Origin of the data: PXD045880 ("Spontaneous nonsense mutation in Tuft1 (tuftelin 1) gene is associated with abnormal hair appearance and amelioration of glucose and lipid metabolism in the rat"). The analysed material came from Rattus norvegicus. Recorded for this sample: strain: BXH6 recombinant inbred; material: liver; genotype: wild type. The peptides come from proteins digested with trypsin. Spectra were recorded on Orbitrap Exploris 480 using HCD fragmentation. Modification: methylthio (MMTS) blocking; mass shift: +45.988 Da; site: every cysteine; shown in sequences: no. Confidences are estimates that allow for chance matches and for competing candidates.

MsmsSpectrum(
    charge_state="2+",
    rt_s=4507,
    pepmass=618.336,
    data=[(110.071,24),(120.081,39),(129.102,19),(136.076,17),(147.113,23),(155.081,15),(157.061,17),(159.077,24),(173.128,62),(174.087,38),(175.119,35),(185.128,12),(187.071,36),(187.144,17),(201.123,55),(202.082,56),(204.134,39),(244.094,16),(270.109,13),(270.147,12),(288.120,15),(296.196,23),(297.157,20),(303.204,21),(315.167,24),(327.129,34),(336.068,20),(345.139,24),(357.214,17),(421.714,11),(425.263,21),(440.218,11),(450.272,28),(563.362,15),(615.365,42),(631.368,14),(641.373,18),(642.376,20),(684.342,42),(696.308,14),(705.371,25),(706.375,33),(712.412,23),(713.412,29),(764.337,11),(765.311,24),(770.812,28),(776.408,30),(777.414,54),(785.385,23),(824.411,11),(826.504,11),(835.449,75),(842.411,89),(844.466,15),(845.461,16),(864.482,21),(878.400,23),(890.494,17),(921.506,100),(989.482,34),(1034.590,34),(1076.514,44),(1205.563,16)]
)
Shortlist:
  NSLGSDVLFVGK - 0.99
Intensity explained: 26%; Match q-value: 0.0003; Stretches of unproven order: N1-S2, S5-L8
Interpreted peaks: 120.081 imm. F, 129.102 y(1)-18, 147.113 y(1), 174.087 a(2), 202.082 b(2), 204.134 y(2), 297.157 b(3)-18, 303.204 y(3), 315.167 b(3), 450.272 y(4), 864.482 y(8), 921.506 y(9), 1034.590 y(10)